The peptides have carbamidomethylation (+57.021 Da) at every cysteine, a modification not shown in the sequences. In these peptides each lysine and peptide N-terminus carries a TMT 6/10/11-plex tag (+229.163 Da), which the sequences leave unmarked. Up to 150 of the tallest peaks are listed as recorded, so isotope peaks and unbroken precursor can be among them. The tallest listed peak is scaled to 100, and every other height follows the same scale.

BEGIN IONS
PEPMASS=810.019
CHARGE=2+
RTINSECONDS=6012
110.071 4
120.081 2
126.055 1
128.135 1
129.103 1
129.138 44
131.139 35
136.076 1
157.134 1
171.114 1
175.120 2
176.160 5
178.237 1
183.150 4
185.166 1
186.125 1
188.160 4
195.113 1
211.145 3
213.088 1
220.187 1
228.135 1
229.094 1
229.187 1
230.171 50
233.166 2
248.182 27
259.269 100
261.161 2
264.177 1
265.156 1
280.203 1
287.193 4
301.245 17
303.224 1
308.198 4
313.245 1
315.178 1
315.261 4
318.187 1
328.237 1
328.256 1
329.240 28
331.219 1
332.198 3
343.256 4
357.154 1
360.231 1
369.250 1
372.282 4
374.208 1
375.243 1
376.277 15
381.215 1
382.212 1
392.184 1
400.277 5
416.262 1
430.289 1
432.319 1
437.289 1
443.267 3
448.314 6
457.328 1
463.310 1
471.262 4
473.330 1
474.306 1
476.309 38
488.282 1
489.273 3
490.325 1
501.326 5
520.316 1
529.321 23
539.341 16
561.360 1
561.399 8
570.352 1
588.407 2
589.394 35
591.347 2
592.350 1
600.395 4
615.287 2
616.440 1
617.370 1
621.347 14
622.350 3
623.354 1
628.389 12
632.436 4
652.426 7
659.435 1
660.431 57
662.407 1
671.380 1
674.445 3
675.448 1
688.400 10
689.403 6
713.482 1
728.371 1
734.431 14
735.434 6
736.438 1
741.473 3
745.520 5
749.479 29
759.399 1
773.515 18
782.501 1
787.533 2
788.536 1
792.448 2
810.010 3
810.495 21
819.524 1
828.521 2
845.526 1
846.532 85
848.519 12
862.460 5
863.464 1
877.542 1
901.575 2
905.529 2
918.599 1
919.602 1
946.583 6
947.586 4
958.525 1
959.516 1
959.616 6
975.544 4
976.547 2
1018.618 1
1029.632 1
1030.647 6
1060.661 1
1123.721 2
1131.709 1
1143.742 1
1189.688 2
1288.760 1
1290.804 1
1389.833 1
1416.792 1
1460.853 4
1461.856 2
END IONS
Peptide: VFIALPPLYK (confident)
Mods: only the fixed ones
Chemical formula: C76[13C]8H133N13[15N]2O16
Cleavages seen: 9 of 9
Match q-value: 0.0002
Protein: DNA topoisomerase 4 subunit B (parE, Q59192)
Species: Bacillus subtilis
Assignments: 120.081 (imm. F); 128.135 (reporter); 129.138 (reporter); 131.139 (reporter); 136.076 (imm. Y); 183.150 (internal-LP-CO); 195.113 (internal-PP); 211.145 (internal-LP); 230.171 (intact tag); 233.166 (internal-FI-CO); 261.161 (internal-FI); 301.245 (a1); 308.198 (internal-LPP); 329.240 (b1); 332.198 (internal-FIA); 374.208 (internal-PLY); 376.277 (y1); 448.314 (a2); 471.262 (internal-PPLY); 476.309 (b2); 539.341 (y2); 561.399 (a3); 589.394 (b3); 632.436 (a4); 652.426 (y3); 660.431 (b4); 745.520 (a5); 749.479 (y4); 773.515 (b5); 846.532 (y5); 959.616 (y6); 1030.647 (y7); 1143.742 (y8); 1290.804 (y9)

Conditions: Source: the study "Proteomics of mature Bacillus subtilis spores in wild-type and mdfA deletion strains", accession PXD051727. Source organism: Bacillus subtilis PY79. Conditions of this sample: strain: PY79; material: mature spores; extract: high pH reversed-phase peptide fraction; fraction: 8. Digestion of the proteins employed trypsin. Mass spectrometer: Orbitrap Fusion.